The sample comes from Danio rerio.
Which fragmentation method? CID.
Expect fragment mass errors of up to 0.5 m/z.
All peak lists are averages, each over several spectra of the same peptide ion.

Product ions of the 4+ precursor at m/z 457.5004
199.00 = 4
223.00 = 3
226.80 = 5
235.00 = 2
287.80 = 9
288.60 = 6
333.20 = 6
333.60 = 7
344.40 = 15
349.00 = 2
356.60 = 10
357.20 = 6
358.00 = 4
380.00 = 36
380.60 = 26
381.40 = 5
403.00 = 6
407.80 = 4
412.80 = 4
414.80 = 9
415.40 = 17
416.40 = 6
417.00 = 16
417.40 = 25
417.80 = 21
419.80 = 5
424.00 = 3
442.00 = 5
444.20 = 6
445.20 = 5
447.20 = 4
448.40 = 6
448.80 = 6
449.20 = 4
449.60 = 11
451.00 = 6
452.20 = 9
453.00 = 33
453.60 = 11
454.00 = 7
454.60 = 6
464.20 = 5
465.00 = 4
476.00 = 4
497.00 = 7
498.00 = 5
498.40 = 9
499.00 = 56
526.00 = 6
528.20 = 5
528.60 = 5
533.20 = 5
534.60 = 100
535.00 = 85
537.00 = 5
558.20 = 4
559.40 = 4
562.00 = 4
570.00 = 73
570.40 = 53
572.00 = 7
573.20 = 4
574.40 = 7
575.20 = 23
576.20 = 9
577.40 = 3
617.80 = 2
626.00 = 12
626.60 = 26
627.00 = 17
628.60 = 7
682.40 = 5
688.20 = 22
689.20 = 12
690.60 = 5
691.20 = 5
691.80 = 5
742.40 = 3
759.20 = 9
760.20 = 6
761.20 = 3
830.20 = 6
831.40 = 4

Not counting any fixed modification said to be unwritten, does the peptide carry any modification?
None.

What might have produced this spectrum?
LLGYQLAAYFDKPTAR
Conf.: very strong

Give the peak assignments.
444.20 [y4]; 344.40 [y6++]; 417.80 [y7++]; 499.00 [y8++]; 535.00 [y9++]; 570.00 [y10++]; 627.00 [y11++]; 447.20 [b4]; 575.20 [b5]; 380.60 [y10+++ or b7++]; 453.00 [precursor-H2O++++]; 576.20 [b5 isotope]

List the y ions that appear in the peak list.
y4, y6, y7, y8, y9, y10 and y11.

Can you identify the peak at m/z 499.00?
m/z 499.00 is identified as y8++, representing the last 8 residues (YFDKPTAR), charge 2+.

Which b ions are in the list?
b4 and b5.